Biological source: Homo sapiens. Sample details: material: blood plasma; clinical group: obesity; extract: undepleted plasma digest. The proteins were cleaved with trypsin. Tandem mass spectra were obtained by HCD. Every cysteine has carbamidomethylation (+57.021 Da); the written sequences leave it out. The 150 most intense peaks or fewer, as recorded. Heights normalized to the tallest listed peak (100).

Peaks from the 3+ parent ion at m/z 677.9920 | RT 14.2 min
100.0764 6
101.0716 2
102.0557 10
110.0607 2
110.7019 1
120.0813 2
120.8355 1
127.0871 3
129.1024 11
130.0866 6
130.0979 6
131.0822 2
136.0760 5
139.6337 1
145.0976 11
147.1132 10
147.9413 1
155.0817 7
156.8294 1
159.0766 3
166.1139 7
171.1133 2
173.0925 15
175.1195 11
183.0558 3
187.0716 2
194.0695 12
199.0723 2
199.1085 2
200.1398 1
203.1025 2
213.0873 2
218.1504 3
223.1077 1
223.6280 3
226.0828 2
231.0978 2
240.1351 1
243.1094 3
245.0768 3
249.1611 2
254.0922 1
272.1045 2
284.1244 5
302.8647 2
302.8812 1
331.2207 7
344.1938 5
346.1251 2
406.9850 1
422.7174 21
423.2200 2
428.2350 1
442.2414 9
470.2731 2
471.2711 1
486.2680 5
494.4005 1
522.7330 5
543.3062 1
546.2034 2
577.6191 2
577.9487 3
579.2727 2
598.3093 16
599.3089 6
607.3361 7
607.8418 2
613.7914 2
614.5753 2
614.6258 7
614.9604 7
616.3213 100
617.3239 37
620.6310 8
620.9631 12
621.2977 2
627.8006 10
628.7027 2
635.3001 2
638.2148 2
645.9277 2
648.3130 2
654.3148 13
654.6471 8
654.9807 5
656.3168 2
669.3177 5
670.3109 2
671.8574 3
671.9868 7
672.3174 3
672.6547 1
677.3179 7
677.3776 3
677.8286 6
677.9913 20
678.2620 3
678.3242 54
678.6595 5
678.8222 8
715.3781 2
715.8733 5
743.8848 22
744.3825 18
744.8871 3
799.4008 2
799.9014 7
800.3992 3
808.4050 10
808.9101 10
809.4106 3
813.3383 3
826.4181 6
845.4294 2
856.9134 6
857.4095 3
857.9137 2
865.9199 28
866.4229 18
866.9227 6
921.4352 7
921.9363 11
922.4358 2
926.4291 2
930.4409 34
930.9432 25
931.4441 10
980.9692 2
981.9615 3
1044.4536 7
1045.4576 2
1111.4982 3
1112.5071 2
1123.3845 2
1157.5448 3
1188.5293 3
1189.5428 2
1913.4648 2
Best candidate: ATEDEGSEQKIPEATN(+0.98)RR
Reliability: 99%
PTMs: deamidation on N16 | Elemental formula: C81H134N26O35 | Bonds covered: 13 of 17 | Species: Homo sapiens
Peak assignments: [(101.0716, "imm Q"), (102.0557, "imm E"), (145.0976, "a2+"), (155.0817, "b2-H2O+"), (166.1139, "y2++"), (173.0925, "b2+"), (175.1195, "y1+"), (223.6280, "y3++"), (284.1244, "b3-H2O+"), (331.2207, "y2+"), (346.1251, "int. TED"), (422.7174, "y7++"), (423.2200, "y7++ iso1"), (428.2350, "y3-H2O+"), (543.3062, "y9++"), (546.2034, "b5+"), (577.6191, "y15+++"), (577.9487, "y15+++ iso1"), (607.3361, "y10++"), (607.8418, "y10++ iso1"), (620.6310, "y16+++"), (620.9631, "y16+++ iso1"), (621.2977, "y16+++ iso2"), (654.3148, "y17+++"), (654.6471, "y17+++ iso1"), (654.9807, "y17+++ iso2"), (671.8574, "y11++"), (671.9868, "precursor-H2O+++"), (672.3174, "precursor-H2O+++ iso1"), (672.6547, "precursor-H2O+++ iso2"), (677.9913, "precursor+++"), (715.3781, "y12++"), (743.8848, "y13++"), (744.3825, "y13++ iso1"), (744.8871, "y13++ iso2"), (799.4008, "y14-H2O++"), (808.4050, "y14++"), (808.9101, "y14++ iso1"), (809.4106, "y14++ iso2"), (826.4181, "y7-H2O+"), (856.9134, "y15-H2O++"), (857.4095, "y15-H2O++ iso1"), (857.9137, "y15-H2O++ iso2"), (865.9199, "y15++"), (866.4229, "y15++ iso1"), (866.9227, "y15++ iso2"), (921.4352, "y16-H2O++"), (921.9363, "y16-NH3++"), (922.4358, "y16-NH3++ iso1"), (930.4409, "y16++"), (930.9432, "y16++ iso1"), (931.4441, "y16++ iso2"), (980.9692, "y17++"), (1188.5293, "b11+"), (1189.5428, "b11+ iso1")]